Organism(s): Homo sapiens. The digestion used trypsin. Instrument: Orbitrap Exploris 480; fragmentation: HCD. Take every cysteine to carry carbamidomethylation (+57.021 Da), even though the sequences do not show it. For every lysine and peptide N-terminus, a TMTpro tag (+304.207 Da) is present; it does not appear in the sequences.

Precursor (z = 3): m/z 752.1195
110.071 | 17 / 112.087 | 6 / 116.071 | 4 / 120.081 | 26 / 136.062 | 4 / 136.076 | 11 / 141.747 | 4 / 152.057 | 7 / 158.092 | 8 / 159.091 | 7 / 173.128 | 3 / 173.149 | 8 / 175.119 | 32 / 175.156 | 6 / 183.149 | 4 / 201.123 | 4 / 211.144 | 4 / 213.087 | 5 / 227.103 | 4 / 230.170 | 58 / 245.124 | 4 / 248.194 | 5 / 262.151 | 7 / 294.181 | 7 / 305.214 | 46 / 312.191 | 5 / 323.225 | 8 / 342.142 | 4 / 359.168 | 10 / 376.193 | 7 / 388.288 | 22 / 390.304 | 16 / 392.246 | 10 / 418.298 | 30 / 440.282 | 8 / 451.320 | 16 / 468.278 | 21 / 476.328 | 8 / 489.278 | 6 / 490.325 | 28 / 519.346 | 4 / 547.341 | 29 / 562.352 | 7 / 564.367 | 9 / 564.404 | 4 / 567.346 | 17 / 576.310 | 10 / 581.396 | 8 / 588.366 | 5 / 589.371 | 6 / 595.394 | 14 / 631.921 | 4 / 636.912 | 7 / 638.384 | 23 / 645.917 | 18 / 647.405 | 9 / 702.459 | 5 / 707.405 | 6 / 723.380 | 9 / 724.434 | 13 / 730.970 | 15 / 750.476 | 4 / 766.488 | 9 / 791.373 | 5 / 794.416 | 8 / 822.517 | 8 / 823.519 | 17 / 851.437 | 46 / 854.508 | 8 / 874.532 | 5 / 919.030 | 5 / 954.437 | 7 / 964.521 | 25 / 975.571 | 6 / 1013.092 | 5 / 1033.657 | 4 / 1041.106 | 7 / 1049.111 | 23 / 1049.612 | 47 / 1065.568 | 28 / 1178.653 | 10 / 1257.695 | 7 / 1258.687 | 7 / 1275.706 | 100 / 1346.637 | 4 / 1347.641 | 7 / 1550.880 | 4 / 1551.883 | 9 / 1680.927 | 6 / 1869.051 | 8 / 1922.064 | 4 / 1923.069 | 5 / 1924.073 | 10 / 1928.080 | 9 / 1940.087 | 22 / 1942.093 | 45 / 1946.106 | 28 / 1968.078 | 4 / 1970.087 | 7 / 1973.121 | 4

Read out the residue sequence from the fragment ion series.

From precursor m/z 752.1195 and charge 3+, the neutral mass comes to 2253.337 Da.

y ladder (C-terminus first), start = water + proton (19.018):
y1 175.119: +156.101 = R
y2 262.151: +87.032 = S
y3 376.193: +114.042 = N
y4 489.278: +113.085 = L/I
y5 576.310: +87.032 = S
y6 723.380: +147.070 = F
y7 794.416: +71.036 = A
y8 851.437: +57.021 = G
y9 964.521: +113.084 = L/I
y10 1065.568: +101.047 = T
y11 1178.653: +113.085 = L/I
y12 1275.706: +97.053 = P
End of the y ladder to MH+: 978.64 = a gap that this step does not resolve

b series read N-terminus first; origin at a proton (1.007):
b1 418.298: +417.291 = L/I with the terminal +304.21
b2 547.341: +129.043 = E

Given the precursor mass, the b ion at 547.341 and the y ion at 1275.706 break bonds that are 432.30 apart: K(+304.21)

So the match is LEKPLTIGAFSLNSR, and its mass works out to 2253.334 Da. These steps cannot tell L from I.

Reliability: 0.99
Annotation: 112.087 -> imm R-NH3, 120.081 -> imm F, 158.092 -> y1-NH3, 173.128 -> int. SL-CO, 175.119 -> y1, 183.149 -> int. PL-CO, 201.123 -> int. SL, 211.144 -> int. PL, 245.124 -> y2-NH3, 262.151 -> y2, 294.181 -> int. PLT-H2O, 305.214 -> tag ion, 312.191 -> int. PLT, 359.168 -> y3-NH3, 376.193 -> y3, 390.304 -> a1, 418.298 -> b1, 489.278 -> y4, 490.325 -> b3(2+), 519.346 -> a2, 547.341 -> b2, 562.352 -> int. EK, 576.310 -> y5, 595.394 -> b5(2+), 636.912 -> b6-H2O(2+), 645.917 -> b6(2+), 702.459 -> b7(2+), 723.380 -> y6, 730.970 -> b8(2+), 766.488 -> b9(2+), 794.416 -> y7, 851.437 -> y8, 854.508 -> y13(2+), 874.532 -> b11-H2O(2+), 919.030 -> y14(2+), 964.521 -> y9, 1065.568 -> y10, 1178.653 -> y11, 1257.695 -> y12-H2O, 1258.687 -> y12-NH3, 1275.706 -> y12